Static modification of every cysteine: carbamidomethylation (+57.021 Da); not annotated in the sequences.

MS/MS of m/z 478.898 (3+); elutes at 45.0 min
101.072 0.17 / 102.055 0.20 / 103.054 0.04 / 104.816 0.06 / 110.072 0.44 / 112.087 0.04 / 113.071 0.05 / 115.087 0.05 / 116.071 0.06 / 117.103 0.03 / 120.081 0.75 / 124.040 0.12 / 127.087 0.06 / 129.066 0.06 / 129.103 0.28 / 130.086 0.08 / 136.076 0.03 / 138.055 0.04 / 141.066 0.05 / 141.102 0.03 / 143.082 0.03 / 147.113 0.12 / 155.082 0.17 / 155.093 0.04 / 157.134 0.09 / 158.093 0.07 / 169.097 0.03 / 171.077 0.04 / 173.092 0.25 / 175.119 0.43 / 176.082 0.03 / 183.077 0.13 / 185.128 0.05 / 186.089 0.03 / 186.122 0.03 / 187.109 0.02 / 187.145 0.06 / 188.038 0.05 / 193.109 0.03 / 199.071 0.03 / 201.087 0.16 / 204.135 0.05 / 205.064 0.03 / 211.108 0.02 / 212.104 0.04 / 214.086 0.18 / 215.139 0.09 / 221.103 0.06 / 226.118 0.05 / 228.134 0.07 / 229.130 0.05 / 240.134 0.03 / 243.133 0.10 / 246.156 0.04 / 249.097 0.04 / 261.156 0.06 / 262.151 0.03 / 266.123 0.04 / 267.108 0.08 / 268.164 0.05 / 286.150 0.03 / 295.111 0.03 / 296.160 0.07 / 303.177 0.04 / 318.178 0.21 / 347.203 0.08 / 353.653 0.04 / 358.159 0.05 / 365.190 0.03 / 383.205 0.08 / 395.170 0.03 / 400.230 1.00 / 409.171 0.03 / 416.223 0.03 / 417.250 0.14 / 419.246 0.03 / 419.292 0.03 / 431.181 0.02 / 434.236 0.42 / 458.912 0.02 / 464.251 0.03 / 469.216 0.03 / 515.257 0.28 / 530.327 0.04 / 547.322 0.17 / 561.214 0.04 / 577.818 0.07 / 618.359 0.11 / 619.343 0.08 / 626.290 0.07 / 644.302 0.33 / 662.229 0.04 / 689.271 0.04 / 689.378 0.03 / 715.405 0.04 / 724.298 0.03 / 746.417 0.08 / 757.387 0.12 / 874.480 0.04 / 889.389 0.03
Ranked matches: {"FM[+15.9949]EHQQAISTAR": "99%"}
Molecular formula: C60H95N19O20S | Calculated mass: 1433.6721 Da | Bond coverage: 10 of 11 | From protein: Ribosomal protein uS12 methylthiotransferase RimO (rimO, Q7WQS2) | Stretches of unproven order: E3-H4
Fragment ions:
175.119	y1 +R
246.156	y2 +A
347.203	y3 +T
434.236	y4 +S
547.322	y5 +I
618.359	y6 +A
746.417	y7 +Q
874.480	y8 +Q
644.302	y11 2+ +M[+15.9949]EH
295.111	b2 +FM[+15.9949]
561.214	b4 +EH
689.271	b5 +Q
409.171	b6 2+ +Q
158.093	y1-NH3
229.130	y2-NH3
416.223	y4-H2O
395.170	EHQ internal
101.072	imm Q
102.055	imm E
110.072	imm H
112.087	imm R-NH3
120.081	imm F

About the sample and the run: Source organism: Bordetella bronchiseptica. Conditions of this sample: material: cells; medium: Stainer-Scholte medium. Proteins were cut into peptides with trypsin. MS/MS acquired on Q Exactive.